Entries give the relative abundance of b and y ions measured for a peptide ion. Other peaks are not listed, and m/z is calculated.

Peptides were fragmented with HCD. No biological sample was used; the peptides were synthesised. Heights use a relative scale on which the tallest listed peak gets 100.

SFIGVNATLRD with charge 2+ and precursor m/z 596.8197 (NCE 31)
235.108 59 b(2)
290.146 4 y(2)
348.192 7 b(3)
394.717 2 y(7)^2+
403.230 4 y(3)
405.213 10 b(4)
479.769 9 y(9)^2+
504.282 16 b(5)
575.315 14 y(5)
689.358 53 y(6)
788.426 15 y(7)
845.448 100 y(8)
958.532 29 y(9)

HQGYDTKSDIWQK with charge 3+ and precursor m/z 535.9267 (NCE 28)
147.113 22 y(1)
266.125 30 b(2)
275.171 9 y(2)
452.748 9 y(7)^2+
461.251 13 y(3)
486.210 4 b(4)
503.272 100 y(8)^2+
516.723 17 b(9)^2+
573.265 13 b(10)^2+
574.335 13 y(4)
601.237 87 b(5)
670.828 30 y(11)^2+
689.362 9 y(5)
702.284 17 b(6)
730.334 9 b(12)^2+
734.857 17 y(12)^2+
776.394 65 y(6)

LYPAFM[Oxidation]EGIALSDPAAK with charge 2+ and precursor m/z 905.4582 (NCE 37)
147.113 9 y(1)
218.150 24 y(2)
277.155 7 b(2)
289.187 7 y(3)
374.207 1 b(3)
386.240 100 y(4)
501.267 6 y(5)
588.299 12 y(6)
701.383 10 y(7)
767.385 2 y(15)^2+
772.420 17 y(8)
885.504 3 y(9)
942.525 10 y(10)
1071.568 7 y(11)
1218.604 1 y(12)